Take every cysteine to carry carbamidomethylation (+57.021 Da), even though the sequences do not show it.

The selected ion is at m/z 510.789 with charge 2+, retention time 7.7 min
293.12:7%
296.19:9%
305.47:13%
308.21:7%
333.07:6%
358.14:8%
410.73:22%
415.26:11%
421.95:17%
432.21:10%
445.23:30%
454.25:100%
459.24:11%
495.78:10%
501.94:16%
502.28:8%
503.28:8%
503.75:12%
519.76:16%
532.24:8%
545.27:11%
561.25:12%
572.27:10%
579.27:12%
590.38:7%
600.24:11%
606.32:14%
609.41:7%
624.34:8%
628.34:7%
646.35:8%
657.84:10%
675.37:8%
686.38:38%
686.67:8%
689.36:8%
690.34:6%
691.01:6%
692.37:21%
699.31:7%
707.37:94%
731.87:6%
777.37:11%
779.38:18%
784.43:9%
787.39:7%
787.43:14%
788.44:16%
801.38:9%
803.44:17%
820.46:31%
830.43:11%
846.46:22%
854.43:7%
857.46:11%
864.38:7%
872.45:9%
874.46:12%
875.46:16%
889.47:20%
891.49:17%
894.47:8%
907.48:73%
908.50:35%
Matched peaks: b3-H2O at 296.19 | y7^2 at 410.73 | b4 at 415.26 | y4-H2O at 432.21 | y8-H2O^2 at 445.23 | y8^2 at 454.25 | prec-NH3^2 at 502.28 | y5 at 606.32 | b6 at 686.38 | y6-H2O at 689.36 | y6-NH3 at 690.34 | y6 at 707.37 | b7 at 787.43 | y7-NH3 at 803.44 | y7 at 820.46 | b8 at 874.46 | y8-H2O at 889.47 | y8 at 907.48
Call: LSITRDTSK
Chance of being right: 50%
Alternatives: ISITRDTSK (prob. 50%)
I/L variants: identical fragment masses.
Neutral mass: 1019.563 Da

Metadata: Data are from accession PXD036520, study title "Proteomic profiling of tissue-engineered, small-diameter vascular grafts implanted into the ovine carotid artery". The sample under study is from Ovis aries. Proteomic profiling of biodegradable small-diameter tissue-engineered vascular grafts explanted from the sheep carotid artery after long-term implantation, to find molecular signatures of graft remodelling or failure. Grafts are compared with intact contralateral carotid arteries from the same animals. Proteolysis: trypsin. Note that the instrument was timsTOF Pro.